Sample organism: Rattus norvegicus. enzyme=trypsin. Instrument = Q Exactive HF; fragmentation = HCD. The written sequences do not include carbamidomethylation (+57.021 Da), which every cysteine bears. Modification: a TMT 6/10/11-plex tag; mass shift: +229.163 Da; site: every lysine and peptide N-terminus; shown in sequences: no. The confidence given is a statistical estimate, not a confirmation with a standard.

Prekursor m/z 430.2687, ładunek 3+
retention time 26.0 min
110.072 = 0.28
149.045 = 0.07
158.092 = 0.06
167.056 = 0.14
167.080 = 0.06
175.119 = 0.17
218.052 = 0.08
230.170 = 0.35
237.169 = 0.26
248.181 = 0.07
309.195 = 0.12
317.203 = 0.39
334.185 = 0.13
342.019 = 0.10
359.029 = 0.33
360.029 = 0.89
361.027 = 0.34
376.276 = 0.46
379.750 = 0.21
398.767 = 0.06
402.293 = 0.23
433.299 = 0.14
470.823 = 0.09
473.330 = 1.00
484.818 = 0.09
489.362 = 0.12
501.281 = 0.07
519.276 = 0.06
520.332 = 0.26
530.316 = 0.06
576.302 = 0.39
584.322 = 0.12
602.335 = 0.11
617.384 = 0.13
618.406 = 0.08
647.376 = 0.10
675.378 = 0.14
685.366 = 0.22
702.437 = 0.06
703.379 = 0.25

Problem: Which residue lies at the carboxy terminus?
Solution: K = lysine.

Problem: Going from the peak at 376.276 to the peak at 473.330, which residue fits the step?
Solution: Spacing 97.054 -> proline (P), residue mass 97.053.

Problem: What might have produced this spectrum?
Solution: SPSTTLPK
Assignment confidence: confident, 99%

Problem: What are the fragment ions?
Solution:
y1	376.28
y2	473.33
y2^2	237.17
b1	317.20
b3	501.28
b4	602.34
b5	703.38
b4-H2O	584.32
b5-H2O	685.37
tag ion	230.17

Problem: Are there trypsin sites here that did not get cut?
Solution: No missed sites.

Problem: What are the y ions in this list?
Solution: y1 and y2.

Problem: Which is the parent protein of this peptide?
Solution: Microtubule-associated protein 4 (Map4, Q5M7W5), residues 799 to 806.